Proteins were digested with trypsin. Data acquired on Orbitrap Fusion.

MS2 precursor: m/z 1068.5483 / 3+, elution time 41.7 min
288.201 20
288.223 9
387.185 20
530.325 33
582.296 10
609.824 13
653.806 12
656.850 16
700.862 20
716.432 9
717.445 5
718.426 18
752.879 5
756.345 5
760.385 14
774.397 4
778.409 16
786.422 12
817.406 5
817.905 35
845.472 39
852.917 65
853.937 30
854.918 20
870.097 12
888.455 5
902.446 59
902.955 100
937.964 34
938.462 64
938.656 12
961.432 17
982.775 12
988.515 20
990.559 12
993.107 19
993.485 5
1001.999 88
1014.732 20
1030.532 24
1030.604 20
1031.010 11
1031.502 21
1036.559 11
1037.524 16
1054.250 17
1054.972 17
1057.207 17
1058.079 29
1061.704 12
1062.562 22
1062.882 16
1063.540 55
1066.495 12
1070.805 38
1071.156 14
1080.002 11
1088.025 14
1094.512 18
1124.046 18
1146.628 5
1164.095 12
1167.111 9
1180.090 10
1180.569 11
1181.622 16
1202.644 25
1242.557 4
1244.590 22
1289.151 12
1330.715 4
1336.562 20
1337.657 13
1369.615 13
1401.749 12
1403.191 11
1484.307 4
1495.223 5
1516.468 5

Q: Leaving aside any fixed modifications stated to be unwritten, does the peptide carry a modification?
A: Modifications to report: none.

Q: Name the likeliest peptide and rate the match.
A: {"HTVFGHVVEGQDIVDAVAQGDALESVEIIR": "99%"}

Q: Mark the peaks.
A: y2 288.201, y4 530.325, b12(2+) 653.806, y12-NH3(2+) 656.850, y13(2+) 700.862, y6 716.432, b7-H2O 760.385, b7 778.409, b15(2+) 817.406, y7 845.472, b16(2+) 852.917, b17(2+) 902.446, b17(2+) M+1 902.955, b18(2+) 937.964, b18(2+) M+1 938.462, b9-H2O 988.515, b19-NH3(2+) 993.485, b19(2+) 1001.999, b20(2+) 1030.532, p-H2O(3+) 1062.562, p-NH3(3+) 1062.882, b10 1063.540, b21(2+) 1088.025, y22(2+) 1164.095, b23(2+) 1180.090, b24(2+) 1244.590, b26(2+) 1337.657

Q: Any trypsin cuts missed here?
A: None present.

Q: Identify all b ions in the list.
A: b7, b10, b12, b15, b16, b17, b18, b19, b20, b21, b23, b24 and b26.

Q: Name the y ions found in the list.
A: y2, y4, y6, y7, y13 and y22.